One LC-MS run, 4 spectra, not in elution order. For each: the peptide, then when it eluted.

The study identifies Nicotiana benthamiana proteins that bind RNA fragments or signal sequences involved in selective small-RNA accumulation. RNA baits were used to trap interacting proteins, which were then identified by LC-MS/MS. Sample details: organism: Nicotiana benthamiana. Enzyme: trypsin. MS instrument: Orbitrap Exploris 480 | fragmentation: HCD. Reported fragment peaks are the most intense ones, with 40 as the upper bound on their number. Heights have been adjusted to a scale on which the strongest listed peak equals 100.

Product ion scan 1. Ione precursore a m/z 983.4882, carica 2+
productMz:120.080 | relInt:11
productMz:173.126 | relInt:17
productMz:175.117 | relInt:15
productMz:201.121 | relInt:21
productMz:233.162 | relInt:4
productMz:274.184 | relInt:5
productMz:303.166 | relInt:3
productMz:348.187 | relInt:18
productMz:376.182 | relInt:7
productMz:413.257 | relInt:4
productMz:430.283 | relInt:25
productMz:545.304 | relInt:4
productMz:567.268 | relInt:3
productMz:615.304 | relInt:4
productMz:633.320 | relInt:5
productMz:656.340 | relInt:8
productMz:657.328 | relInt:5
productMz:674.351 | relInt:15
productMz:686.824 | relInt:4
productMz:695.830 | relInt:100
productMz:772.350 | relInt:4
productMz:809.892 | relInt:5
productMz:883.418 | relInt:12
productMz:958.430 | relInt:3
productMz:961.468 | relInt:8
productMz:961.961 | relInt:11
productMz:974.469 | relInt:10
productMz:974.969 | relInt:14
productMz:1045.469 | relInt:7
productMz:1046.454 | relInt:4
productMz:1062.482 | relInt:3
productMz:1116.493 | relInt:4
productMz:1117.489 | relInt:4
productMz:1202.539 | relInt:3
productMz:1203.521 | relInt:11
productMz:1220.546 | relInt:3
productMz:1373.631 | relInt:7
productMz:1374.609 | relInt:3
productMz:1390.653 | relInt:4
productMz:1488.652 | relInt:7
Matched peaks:
120.08 → imm F
173.13 → a2
175.12 → y1
201.12 → b2
274.18 → y2
348.19 → b3
376.18 → int. FID
413.26 → y3-NH3
430.28 → y3
545.30 → y4
567.27 → y9 2+
615.30 → b6-H2O
633.32 → b6
656.34 → y5-H2O
657.33 → y5-NH3
674.35 → y5
686.82 → y12-H2O 2+
695.83 → y12 2+
772.35 → y6-NH3
809.89 → y14 2+
883.42 → y15 2+
958.43 → y7-NH3
974.47 → precursor-H2O 2+
974.97 → precursor-NH3 2+
1062.48 → y8
1116.49 → y9-NH3
1117.49 → y9-NH3 iso1
1202.54 → y10-H2O
1203.52 → y10-NH3
1220.55 → y10
1373.63 → y12-NH3
1390.65 → y12
1488.65 → y13-NH3
Best hit: TVFIDGLSASWDEDRVR
Probability: 99%
tR = 92.6 min

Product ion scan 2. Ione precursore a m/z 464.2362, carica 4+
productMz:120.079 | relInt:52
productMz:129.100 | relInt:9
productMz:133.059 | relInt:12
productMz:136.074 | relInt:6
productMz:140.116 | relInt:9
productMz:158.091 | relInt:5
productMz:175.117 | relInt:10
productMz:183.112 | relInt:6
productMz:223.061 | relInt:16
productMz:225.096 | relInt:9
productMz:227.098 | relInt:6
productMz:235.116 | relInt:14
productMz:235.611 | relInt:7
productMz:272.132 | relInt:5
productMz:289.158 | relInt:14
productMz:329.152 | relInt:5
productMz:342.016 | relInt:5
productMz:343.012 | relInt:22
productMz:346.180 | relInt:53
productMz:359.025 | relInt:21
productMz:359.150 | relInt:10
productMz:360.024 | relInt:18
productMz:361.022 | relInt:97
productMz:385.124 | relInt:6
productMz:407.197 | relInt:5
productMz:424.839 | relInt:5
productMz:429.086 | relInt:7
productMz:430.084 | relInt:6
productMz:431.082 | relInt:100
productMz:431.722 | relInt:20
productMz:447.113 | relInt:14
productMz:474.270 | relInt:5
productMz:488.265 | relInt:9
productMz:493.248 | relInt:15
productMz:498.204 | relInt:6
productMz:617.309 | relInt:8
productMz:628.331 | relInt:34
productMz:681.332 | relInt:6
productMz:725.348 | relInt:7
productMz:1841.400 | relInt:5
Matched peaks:
120.08 → imm F
158.09 → y1-NH3
175.12 → y1
272.13 → b2
289.16 → y3
329.15 → y4-NH3
346.18 → y4
431.72 → b7 2+
488.27 → b8 2+
493.25 → y5
617.31 → b10 2+
628.33 → b5
681.33 → b11 2+
Best hit: DRKLDPHIEEQFGGGR
Probability: 99%
tR = 64.0 min

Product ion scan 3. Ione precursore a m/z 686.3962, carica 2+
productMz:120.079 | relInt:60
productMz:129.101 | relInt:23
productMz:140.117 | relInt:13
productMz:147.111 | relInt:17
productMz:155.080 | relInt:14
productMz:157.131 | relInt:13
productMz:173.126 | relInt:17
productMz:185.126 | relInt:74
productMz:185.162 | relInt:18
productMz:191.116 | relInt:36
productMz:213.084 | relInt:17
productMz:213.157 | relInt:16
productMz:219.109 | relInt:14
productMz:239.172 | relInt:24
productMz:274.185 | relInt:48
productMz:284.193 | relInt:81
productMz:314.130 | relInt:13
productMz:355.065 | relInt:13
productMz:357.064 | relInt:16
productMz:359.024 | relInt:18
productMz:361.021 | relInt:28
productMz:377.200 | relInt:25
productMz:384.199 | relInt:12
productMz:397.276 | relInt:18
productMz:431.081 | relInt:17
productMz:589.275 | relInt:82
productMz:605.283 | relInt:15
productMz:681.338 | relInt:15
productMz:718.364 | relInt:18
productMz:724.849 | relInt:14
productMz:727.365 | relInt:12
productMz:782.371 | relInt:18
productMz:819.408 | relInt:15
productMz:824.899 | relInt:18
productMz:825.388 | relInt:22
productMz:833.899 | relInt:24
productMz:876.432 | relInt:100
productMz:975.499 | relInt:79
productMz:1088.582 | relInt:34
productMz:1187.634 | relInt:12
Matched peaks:
157.13 → a2
185.13 → b2
185.16 → int. VI-CO
213.16 → int. VI
274.19 → y2
284.19 → b3
397.28 → b4
605.28 → y5
718.36 → y6
819.41 → y7
876.43 → y8
975.50 → y9
1088.58 → y10
Best hit: IAVIVGTITDDVR
Probability: 99%
tR = 91.6 min

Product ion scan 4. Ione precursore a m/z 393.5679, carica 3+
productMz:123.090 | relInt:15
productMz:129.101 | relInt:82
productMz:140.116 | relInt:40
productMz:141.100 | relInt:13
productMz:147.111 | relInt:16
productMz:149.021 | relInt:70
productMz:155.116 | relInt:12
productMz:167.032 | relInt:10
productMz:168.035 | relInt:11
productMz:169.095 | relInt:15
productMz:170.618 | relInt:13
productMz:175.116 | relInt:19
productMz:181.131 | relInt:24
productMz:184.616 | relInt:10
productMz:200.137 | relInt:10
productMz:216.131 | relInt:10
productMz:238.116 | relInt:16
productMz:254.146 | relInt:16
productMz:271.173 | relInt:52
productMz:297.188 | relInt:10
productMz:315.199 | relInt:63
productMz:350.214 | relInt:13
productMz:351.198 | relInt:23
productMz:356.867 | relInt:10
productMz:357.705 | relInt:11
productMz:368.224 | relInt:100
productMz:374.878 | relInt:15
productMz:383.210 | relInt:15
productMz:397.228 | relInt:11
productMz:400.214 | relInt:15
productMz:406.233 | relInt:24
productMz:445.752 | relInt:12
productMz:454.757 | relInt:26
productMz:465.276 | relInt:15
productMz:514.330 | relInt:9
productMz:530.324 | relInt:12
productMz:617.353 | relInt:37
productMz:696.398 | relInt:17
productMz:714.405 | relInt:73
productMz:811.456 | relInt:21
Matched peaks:
129.10 → y1-H2O
141.10 → int. AP-CO
147.11 → y1
169.10 → int. AP
184.62 → b4 2+
200.14 → b2
216.13 → int. SK
254.15 → b3-NH3
271.17 → b3
297.19 → y3-H2O
315.20 → y3
350.21 → b4-H2O
351.20 → b4-NH3
357.71 → y7 2+
368.22 → b4
397.23 → y8-H2O 2+
400.21 → int. PSSK
406.23 → y8 2+
445.75 → y9-H2O 2+
454.76 → y9 2+
465.28 → b5
530.32 → y5
617.35 → y6
696.40 → y7-H2O
714.41 → y7
811.46 → y8
Best hit: KAAPPPSSKPAK
Probability: 99%
tR = 6.7 min